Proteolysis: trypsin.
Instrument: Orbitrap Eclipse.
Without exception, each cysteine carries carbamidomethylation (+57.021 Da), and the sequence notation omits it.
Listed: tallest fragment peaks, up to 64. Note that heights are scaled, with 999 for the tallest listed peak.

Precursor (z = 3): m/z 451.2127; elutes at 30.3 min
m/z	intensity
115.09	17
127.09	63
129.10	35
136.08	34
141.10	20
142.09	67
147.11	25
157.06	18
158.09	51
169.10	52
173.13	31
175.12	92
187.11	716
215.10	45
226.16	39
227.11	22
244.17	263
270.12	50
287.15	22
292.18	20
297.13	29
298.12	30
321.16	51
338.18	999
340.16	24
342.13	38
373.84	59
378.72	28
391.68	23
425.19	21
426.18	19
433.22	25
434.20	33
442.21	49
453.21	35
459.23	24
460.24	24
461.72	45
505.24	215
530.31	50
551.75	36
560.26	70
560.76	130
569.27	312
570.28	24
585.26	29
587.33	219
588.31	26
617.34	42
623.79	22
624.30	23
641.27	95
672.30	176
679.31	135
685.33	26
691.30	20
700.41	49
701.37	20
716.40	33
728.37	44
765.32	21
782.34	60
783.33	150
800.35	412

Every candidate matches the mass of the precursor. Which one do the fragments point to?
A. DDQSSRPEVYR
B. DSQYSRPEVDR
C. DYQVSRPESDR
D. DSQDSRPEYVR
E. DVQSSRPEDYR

DVQSSRPEDYR, choice E. Matched fragment ions of the b and y series: 2 for A, 1 for B, 1 for C, 1 for D and 9 for E.

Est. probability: 99%
Ions assigned:
175.12,y1
338.18,y2
453.21,y3
679.31,y5
340.16,y5++
461.72,y7++
505.24,y8++
569.27,y9++
215.10,b2
158.09,y1-NH3
321.16,y2-NH3
560.26,y9-H2O++
560.76,y9-NH3++
187.11,a2
342.13,int. PED
459.23,int. QSSR
136.08,immonium Y